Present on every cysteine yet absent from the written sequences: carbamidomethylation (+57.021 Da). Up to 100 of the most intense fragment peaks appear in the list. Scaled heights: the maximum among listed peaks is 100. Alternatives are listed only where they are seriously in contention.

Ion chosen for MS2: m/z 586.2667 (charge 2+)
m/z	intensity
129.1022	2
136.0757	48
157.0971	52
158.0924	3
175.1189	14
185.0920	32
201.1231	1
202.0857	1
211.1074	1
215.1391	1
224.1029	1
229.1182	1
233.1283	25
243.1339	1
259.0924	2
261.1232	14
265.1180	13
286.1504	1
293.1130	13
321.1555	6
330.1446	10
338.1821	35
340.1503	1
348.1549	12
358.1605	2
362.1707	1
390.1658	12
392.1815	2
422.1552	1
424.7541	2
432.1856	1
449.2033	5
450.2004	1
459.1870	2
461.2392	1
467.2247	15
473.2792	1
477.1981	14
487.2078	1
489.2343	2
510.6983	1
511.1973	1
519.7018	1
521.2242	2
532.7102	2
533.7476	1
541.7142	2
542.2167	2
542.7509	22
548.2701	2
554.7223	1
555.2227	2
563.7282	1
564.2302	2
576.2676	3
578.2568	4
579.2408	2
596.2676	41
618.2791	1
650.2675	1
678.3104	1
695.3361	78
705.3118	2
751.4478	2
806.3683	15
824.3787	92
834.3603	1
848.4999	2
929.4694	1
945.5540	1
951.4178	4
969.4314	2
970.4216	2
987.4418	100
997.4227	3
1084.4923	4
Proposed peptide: SPYEVEEYR
Confidence: near certain, 99%
Chemical formula: C52H74N12O19 | Precursor error: -0.4 ppm | Matched intensity: 94% | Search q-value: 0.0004
Matched peaks:
ion	m/z
y7	987.44
y6	824.38
y5	695.34
a2	157.10
imm. Y	136.08
y4	596.27
y2	338.18
b2	185.09
internal PY-CO	233.13
y8++	542.75
y3	467.22
y6-H2O	806.37
b4	477.20
y1	175.12
internal PY	261.12
internal YE	293.11
internal YE-CO	265.12
internal PYE	390.17
b3	348.15
b3-H2O	330.14
y2-NH3	321.16
a4	449.20
y8	1084.49
y4-H2O	578.26
b5	576.27
y1-NH3	158.09
b8	997.42
internal EVE	358.16
b4-H2O	459.19
internal PYEV	489.23
a5	548.27
y7-NH3	970.42
internal YEV	392.18
y4-NH3	579.24
internal EE	259.09
internal YEVE	521.22
b6	705.31
y7-H2O	969.43
internal EV	229.12
y3-NH3	450.20
internal EVE-H2O	340.15
y8-H2O++	533.75
internal EEY	422.16
y5-NH3	678.31
internal EV-H2O	211.11
internal EV-CO	201.12
internal PYEVE	618.28

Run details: Protein digestion was performed with trypsin. Acquisition instrument: Orbitrap Fusion.